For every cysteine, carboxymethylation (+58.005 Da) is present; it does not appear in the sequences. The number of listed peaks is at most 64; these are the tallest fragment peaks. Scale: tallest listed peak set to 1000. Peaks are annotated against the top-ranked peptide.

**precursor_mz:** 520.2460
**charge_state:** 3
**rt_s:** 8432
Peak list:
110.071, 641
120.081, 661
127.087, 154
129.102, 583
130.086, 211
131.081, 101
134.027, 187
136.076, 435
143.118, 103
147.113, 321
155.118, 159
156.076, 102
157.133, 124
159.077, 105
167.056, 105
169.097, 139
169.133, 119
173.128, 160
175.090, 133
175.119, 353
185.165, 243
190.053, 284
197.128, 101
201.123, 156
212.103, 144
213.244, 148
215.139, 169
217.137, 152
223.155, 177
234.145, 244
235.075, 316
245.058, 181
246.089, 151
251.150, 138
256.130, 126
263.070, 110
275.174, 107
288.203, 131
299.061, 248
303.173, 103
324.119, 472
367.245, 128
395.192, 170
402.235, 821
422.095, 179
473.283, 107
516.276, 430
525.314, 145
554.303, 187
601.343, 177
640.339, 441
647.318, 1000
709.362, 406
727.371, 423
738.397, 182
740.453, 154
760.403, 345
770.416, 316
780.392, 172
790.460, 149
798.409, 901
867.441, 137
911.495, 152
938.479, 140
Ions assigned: 175.12 -> y1 +R, 288.20 -> y2 +L, 473.28 -> y4 +AN, 601.34 -> y5 +Q, 738.40 -> y6 +H, 867.44 -> y7 +E, 938.48 -> y8 +A, 263.07 -> b2 +CT, 245.06 -> b2-H2O, 134.03 -> a1, 235.08 -> a2, 110.07 -> H immonium
Best hit: CTASSLAEHQANLR (high, 99%)
Formula: C62H103N21O24S; Calculated mass: 1557.7206 Da; Precursor error: -2.8 ppm; Matched intensity: 17%; Backbone bonds with an ion: 8 of 13; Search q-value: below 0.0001; Residues whose order the peaks leave open: C1-T2, A3-L6, A11-N12

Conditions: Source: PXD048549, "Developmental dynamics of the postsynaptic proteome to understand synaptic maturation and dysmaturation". Organisms in this study: Callithrix jacchus and Mus musculus. Sample details: health: normal; time: adult; extract: postsynaptic density fraction. The protease here was trypsin. MS2 spectra: HCD, acquired on Q Exactive HF-X.